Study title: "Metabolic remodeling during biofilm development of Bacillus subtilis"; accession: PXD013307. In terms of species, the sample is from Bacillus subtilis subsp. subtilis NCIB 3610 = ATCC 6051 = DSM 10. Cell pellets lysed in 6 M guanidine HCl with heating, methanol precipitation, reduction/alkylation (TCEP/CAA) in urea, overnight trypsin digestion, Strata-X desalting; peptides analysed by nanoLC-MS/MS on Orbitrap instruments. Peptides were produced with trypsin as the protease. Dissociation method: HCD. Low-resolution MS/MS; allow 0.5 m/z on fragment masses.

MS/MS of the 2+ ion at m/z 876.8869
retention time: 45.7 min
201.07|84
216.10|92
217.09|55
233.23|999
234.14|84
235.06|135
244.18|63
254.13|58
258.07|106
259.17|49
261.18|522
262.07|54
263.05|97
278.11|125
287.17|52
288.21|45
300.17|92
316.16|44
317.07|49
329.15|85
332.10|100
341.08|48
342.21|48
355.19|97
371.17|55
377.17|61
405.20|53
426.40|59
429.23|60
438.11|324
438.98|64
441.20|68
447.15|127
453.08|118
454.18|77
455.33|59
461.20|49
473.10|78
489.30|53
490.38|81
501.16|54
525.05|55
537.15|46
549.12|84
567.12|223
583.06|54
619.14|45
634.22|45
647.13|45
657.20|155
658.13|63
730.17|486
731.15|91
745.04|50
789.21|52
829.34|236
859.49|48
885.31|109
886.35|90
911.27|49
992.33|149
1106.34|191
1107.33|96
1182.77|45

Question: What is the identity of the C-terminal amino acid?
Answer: K = lysine.

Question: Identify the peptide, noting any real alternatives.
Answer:
* FLADAENYVYEC[+57.0215]MK 99%

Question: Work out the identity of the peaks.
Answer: a2 = 233.23, b2 = 261.18, y2 = 278.11, b3 = 332.10, b4-H2O = 429.23, y3 = 438.11, y3 iso1 = 438.98, b4 = 447.15, b5-NH3 = 501.16, y4-H2O = 549.12, y4 = 567.12, a6 = 619.14, b6 = 647.13, y5 = 730.17, y5 iso1 = 731.15, y6 = 829.34, y7 = 992.33, y8 = 1106.34, y8 iso1 = 1107.33

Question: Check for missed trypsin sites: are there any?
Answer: There are none.

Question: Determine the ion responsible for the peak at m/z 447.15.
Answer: It is b4 at m/z 447.15: the first 4 residues (FLAD), charge 1+.